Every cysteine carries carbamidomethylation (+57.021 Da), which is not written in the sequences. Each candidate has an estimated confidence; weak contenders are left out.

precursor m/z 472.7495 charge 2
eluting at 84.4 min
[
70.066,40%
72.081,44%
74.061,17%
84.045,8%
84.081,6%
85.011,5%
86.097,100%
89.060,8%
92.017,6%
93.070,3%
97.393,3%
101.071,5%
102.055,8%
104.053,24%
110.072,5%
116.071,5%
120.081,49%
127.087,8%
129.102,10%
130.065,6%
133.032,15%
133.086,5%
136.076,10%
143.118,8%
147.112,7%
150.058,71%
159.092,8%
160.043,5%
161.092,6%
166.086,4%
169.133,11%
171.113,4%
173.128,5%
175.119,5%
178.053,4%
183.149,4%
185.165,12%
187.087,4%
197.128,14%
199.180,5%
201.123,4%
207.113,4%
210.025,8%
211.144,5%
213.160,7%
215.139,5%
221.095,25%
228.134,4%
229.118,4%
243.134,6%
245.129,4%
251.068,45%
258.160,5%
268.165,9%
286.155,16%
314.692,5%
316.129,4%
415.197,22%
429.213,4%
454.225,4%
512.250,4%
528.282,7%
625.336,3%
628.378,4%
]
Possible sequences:
- VWELPVAM	near certain
Modifications: none | Elemental formula: C45H69N9O11S | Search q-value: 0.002 | Taxon: Porites lobata | Neutral mass: 943.484 Da
Matched peaks:
86.097: imm(L/I)
150.058: y_1+
72.081: imm(V)
70.066: imm(P)
221.095: y_2+
104.053: imm(M)
415.197: b_3+
286.155: b_2+
197.128: internal-PV
169.133: internal-PV-CO
268.165: internal-PVA
159.092: imm(W)
143.118: internal-VA-CO
84.045: imm(E-H2O)
102.055: imm(E)
528.282: b_4+
243.134: internal-EL
258.160: a_2+
215.139: internal-EL-CO
211.144: internal-LP
316.129: internal-WE
183.149: internal-LP-CO
171.113: internal-VA
429.213: internal-WEL
625.336: b_5+

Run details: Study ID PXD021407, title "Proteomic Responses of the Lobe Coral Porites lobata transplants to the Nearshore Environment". Organism: Porites lobata. Sample conditions: material: coral fragment; extract: host S9 post-mitochondrial protein fraction, tryptic digest. Protease for the digest: trypsin. Mass spectrometer: Q Exactive. Fragmentation method: HCD.